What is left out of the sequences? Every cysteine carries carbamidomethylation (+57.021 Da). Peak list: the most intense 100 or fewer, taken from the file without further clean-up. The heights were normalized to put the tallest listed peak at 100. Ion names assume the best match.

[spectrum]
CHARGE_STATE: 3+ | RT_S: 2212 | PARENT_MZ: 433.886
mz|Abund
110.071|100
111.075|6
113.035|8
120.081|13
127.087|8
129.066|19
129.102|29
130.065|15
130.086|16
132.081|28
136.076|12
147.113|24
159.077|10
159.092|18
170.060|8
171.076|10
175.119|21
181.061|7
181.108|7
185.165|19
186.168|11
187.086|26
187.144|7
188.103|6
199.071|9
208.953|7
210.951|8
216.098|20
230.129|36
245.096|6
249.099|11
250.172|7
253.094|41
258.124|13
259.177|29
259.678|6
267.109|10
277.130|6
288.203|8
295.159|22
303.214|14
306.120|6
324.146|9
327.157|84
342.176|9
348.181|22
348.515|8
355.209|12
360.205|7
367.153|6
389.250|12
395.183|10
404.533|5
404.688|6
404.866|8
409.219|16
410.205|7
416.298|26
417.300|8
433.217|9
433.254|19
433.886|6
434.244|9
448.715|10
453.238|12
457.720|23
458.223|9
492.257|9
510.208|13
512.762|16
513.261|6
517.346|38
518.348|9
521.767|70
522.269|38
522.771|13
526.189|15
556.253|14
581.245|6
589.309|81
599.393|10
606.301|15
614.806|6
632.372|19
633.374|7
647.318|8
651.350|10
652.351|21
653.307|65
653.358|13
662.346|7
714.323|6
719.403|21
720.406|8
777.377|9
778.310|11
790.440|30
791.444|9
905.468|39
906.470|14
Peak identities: y1+ +K at 147.11 | y2+ +R at 303.21 | y3+ +I at 416.30 | y4+ +T at 517.35 | y4++ at 259.18 | y5+ +D at 632.37 | y6+ +S at 719.40 | y6++ at 360.21 | y7+ +A at 790.44 | y8+ +D at 905.47 | y8++ at 453.24 | y9++ +H at 521.77 | y9+++ at 348.18 | y10++ +W at 614.81 | y10+++ at 410.21 | b2+ +AW at 258.12 | b3+ +H at 395.18 | b4+ +D at 510.21 | b5+ +A at 581.25 | y1-H2O+ at 129.10 | y1-NH3+ at 130.09 | y4-H2O++ at 250.17 | y9-H2O++ at 512.76 | a2+ at 230.13 | prec+++ at 433.89 | immonium H at 110.07 | immonium W at 159.09 | immonium H isotope at 111.08 | y4++ isotope at 259.68 | y9+++ isotope at 348.52 | y3+ isotope at 417.30 | y9-H2O++ isotope at 513.26 | y4+ isotope at 518.35 | y9++ isotope at 522.27 | y9++ 2nd isotope at 522.77 | y5+ isotope at 633.37 | y6+ isotope at 720.41 | y7+ isotope at 791.44 | y8+ isotope at 906.47
Matches:
1. AWHDASDTIRK (99%)
Elemental formula: C56H86N18O18 | Theoretical neutral mass: 1298.6367 Da | Intensity explained: 45% | Observed mass: 1298.636 Da

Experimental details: Proteolytic enzyme: trypsin. Which instrument and fragmentation? Orbitrap Exploris 480 and HCD.